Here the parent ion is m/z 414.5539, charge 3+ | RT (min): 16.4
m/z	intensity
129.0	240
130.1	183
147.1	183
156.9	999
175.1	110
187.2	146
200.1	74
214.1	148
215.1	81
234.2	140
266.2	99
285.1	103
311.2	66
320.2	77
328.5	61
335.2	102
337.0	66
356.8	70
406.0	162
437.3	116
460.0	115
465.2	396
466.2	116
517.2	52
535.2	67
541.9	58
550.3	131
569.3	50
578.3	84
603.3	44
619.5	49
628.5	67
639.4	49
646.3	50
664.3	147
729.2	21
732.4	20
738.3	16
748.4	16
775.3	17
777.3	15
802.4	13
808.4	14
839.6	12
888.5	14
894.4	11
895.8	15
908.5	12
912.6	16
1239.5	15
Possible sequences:
* RGPPGLEEATSK (confidence 0.99)
Mass error: -1.0 ppm
Explained intensity: 43%
Bonds covered: 9 of 11
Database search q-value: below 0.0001
Source protein: Ubiquitin carboxyl-terminal hydrolase 19 (Usp19, Q3UJD6)
Position in protein: 12-23
Taxon: Mus musculus
Stretches of unproven order: R1-G2, P4-G5
Fragment matches:
b5	465.2
a1 or y1-H2O	129.0
y1	147.1
y4	406.0
b2	214.1
y6	664.3
y2	234.2
a6	550.3
a5	437.3
y3	335.2
b6	578.3
y5	535.2
b3	311.2
y5-H2O	517.2
y6-H2O	646.3
y7	777.3

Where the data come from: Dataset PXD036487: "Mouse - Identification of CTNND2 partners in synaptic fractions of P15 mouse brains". Sample species: Mus musculus. Conditions of this sample: strain: Swiss; material: brain synaptic membrane fraction; time: postnatal day 15. Protein cleavage by trypsin. MS/MS on Orbitrap Fusion, fragmentation by HCD. Fragment m/z values are accurate only to about 0.5.